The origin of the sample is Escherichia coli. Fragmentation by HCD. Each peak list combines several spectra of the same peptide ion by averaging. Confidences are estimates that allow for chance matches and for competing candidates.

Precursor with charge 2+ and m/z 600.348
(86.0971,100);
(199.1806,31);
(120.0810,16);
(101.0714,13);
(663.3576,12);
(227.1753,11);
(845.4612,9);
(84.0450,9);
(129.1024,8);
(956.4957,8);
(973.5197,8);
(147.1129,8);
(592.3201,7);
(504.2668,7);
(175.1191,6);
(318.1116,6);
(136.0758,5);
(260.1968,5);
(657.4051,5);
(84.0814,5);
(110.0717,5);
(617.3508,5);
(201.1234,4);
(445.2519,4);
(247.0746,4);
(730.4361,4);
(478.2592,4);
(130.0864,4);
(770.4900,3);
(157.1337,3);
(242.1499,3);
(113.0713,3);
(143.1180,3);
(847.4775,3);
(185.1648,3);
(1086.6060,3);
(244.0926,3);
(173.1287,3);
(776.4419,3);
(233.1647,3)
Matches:
#1 ILQDLIDELK, probability 99%
Modifications: none; Molecular formula: C54H94N12O18; Monoisotopic mass: 1198.6809 Da
Identified fragments:
(86.0971,100) [imm L/I];
(199.1806,31) [a2];
(120.0810,16) [unassigned];
(101.0714,13) [imm Q];
(663.3576,12) [unassigned];
(227.1753,11) [b2];
(845.4612,9) [y7];
(84.0450,9) [imm E-H2O];
(129.1024,8) [y1-H2O];
(956.4957,8) [y8-NH3];
(973.5197,8) [y8];
(147.1129,8) [y1];
(592.3201,7) [unassigned];
(504.2668,7) [y4];
(175.1191,6) [unassigned];
(318.1116,6) [unassigned];
(136.0758,5) [unassigned];
(260.1968,5) [y2];
(657.4051,5) [unassigned];
(84.0814,5) [imm K-NH3];
(110.0717,5) [unassigned];
(617.3508,5) [y5];
(201.1234,4) [unassigned];
(445.2519,4) [unassigned];
(247.0746,4) [unassigned];
(730.4361,4) [y6];
(478.2592,4) [y8-H2O 2+];
(130.0864,4) [y1-NH3];
(770.4900,3) [unassigned];
(157.1337,3) [unassigned];
(242.1499,3) [int(LQ)];
(113.0713,3) [unassigned];
(143.1180,3) [unassigned];
(847.4775,3) [unassigned];
(185.1648,3) [unassigned];
(1086.6060,3) [y9];
(244.0926,3) [int(QD)];
(173.1287,3) [unassigned];
(776.4419,3) [unassigned];
(233.1647,3) [unassigned]